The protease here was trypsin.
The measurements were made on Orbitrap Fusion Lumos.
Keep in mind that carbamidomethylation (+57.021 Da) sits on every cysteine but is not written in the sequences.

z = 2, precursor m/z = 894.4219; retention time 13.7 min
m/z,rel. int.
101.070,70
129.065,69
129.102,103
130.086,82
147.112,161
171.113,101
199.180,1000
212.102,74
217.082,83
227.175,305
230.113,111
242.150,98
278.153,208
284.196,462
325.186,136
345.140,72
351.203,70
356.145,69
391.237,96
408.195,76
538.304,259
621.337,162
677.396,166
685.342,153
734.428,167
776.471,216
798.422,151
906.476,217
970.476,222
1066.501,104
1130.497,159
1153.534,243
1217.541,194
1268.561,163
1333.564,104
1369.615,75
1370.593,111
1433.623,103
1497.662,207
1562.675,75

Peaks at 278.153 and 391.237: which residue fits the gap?
With a residue mass of 113.084, leucine or isoleucine (L/I) matches the gap of 113.084.

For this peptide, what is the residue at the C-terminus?
Lysine (K).

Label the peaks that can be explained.
147.11 y(1)+
278.15 y(2)+
391.24 y(3)+
538.30 y(4)+
685.34 y(5)+
798.42 y(6)+
970.48 y(8)+
1130.50 y(9)+
1217.54 y(10)+
1433.62 y(12)+
227.18 b(2)+
284.20 b(3)+
129.10 y(1)-H2O+
130.09 y(1)-NH3+
734.43 y(6)-CH4SO+
906.48 y(8)-CH4SO+
1066.50 y(9)-CH4SO+
1153.53 y(10)-CH4SO+
1268.56 y(11)-CH4SO+
1369.62 y(12)-CH4SO+
1497.66 y(14)-CH4SO+
199.18 a(2)+
101.07 int GA-CO
129.07 int GA
171.11 int IG
212.10 int GAT-H2O
217.08 int TD
230.11 int GAT
242.15 int IGA
345.14 int GATD
408.20 int LM(ox)F

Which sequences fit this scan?
IIGATDSCGDLM(ox)FLMK
Assignment confidence: confident

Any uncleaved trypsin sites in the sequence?
It has none.

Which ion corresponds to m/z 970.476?
The ion y(8)+ accounts for m/z 970.476: the last 8 residues (GDLMFLMK), charge 1+.

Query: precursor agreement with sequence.
The expected m/z is 894.4225, making the error -0.6 ppm.

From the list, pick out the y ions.
y1, y2, y3, y4, y5, y6, y8, y9, y10 and y12.